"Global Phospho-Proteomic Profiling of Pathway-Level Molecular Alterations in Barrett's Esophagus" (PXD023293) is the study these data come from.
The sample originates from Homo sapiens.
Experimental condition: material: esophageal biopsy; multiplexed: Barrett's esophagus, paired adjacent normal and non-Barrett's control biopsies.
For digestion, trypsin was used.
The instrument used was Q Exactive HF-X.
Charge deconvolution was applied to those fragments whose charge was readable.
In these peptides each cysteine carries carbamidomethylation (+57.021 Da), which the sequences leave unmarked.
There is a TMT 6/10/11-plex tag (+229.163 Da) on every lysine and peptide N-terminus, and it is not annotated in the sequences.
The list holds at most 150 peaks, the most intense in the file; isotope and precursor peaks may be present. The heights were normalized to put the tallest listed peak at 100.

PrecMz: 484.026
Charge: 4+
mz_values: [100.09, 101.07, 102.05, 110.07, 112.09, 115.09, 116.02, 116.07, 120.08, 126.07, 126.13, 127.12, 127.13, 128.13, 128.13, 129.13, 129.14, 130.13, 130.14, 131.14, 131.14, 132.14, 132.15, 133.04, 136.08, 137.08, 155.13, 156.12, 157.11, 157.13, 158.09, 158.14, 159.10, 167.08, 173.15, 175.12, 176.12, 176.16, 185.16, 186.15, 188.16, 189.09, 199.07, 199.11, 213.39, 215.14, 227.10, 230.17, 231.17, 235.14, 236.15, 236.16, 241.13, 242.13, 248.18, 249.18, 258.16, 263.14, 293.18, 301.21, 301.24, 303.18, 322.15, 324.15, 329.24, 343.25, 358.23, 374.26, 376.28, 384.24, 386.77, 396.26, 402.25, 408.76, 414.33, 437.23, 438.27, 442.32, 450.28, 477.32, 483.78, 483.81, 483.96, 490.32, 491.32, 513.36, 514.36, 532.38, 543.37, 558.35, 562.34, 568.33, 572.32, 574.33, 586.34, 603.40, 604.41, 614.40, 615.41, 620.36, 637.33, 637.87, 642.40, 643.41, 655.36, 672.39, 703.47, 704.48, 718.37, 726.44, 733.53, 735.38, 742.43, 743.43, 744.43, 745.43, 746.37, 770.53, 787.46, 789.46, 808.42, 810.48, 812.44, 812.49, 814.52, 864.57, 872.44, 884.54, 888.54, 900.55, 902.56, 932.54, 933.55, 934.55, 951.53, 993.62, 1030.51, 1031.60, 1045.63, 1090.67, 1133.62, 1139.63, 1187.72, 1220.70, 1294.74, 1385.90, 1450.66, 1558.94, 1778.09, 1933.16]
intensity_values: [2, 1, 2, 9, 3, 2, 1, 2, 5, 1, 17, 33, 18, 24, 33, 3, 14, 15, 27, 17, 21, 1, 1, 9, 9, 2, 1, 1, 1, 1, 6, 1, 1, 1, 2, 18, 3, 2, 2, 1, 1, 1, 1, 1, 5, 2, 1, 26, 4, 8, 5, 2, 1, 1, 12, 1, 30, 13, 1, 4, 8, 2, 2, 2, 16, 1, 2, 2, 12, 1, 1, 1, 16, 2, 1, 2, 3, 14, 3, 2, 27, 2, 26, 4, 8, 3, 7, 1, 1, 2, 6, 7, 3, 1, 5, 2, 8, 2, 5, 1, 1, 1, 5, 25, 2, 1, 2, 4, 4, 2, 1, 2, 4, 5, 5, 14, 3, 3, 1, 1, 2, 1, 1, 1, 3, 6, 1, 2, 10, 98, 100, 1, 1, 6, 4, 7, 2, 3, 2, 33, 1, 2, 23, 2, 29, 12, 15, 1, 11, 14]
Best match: ATPSCPPEMKK (near certain)
Mods: only the fixed ones
Intensity explained: 35%
Backbone bonds with an ion: 9 of 10
Source protein: Transmembrane protein 214 (TMEM214, Q6NUQ4)
Organism: Homo sapiens
Precursor neutral mass: 1932.075 Da
Residues whose order the peaks leave open: P3-S4
Annotated peaks: 376.28 -> y1 | 733.53 -> y2 | 864.57 -> y3 | 993.62 -> y4 | 1090.67 -> y5 | 1187.72 -> y6 | 301.21 -> b1 | 402.25 -> b2 | 586.34 -> b4 | 746.37 -> b5 | 384.24 -> b2-H2O | 568.33 -> b4-H2O | 374.26 -> a2 | 558.35 -> a4 | 718.37 -> a5 | 102.05 -> imm(E) | 133.04 -> imm(C(cam)) | 230.17 -> cleaved tag | 126.13 -> reporter | 127.12 -> reporter | 127.13 -> reporter | 128.13 -> reporter | 128.13 -> reporter | 129.13 -> reporter | 129.14 -> reporter | 130.13 -> reporter | 130.14 -> reporter | 131.14 -> reporter | 131.14 -> reporter | 132.14 -> reporter isotope | 132.15 -> reporter isotope | 231.17 -> cleaved tag isotope